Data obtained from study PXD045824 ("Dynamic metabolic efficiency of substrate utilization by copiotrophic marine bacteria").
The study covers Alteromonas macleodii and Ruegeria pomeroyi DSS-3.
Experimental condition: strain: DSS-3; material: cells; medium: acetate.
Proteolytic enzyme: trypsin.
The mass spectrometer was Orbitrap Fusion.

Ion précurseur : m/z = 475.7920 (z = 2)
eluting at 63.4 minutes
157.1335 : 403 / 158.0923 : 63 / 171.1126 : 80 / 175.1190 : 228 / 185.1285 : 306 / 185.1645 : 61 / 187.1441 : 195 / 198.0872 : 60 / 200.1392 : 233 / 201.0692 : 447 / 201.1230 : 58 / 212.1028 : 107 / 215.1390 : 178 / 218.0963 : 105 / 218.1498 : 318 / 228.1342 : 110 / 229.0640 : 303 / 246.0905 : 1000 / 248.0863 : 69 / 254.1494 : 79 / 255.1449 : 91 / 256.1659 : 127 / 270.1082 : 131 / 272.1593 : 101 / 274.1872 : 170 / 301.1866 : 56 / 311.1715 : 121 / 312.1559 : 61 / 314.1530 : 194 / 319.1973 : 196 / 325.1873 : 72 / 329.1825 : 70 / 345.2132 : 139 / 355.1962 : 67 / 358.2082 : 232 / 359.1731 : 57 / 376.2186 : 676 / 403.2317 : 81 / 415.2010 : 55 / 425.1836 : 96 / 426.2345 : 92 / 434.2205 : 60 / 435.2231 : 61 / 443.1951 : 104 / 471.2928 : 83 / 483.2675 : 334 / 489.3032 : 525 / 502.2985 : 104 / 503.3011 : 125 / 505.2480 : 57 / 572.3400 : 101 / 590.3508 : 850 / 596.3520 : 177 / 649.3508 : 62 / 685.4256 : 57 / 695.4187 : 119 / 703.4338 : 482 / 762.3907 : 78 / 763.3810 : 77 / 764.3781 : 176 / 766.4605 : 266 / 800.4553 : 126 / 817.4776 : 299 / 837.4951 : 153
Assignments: 175.1190 [y1] | 483.2675 [y4] | 596.3520 [y5] | 695.4187 [y6] | 766.4605 [y7] | 837.4951 [y8] | 185.1285 [b2] | 256.1659 [b3] | 158.0923 [y1-NH3] | 255.1449 [y2-NH3] | 157.1335 [a2]
Candidate sequences:
#1 IAAVLPNPR, almost certain
Modifications: none | Theoretical neutral mass: 949.5709 Da | Mass error: -1.5 ppm | Intensity explained: 19% | Bonds covered: 6 of 8 | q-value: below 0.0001 | Source protein: Biosynthetic peptidoglycan transglycosylase (mtgA, Q3V7J1) | Order taken from the database: P6-P8
Probably mixed in: MNITIGTAK/2 at m/z 474.76, with 218.1498 [y2] | 246.0905 [b2] | 319.1973 [y3] | 359.1731 [b3] | 376.2186 [y4] | 489.3032 [y5] | 590.3508 [y6] | 703.4338 [y7] | 817.4776 [y8]